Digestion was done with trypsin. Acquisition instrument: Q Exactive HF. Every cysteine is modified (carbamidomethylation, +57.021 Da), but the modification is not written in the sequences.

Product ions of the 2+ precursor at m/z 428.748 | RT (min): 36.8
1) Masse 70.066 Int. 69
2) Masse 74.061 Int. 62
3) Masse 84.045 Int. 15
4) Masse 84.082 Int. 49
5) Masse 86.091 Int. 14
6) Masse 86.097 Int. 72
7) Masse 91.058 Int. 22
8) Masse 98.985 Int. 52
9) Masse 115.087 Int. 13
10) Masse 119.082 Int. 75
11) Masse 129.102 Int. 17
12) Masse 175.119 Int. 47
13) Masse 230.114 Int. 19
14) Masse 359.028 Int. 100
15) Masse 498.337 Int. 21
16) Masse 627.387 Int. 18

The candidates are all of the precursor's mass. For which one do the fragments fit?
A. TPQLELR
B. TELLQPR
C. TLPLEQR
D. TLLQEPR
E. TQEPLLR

E

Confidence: 90%
Ions assigned: y1 175.12 | y4 498.34 | y5 627.39 | b2 230.11 | a1 74.06 | imm(P) 70.07 | imm(E-H2O) 84.05 | imm(L/I) 86.10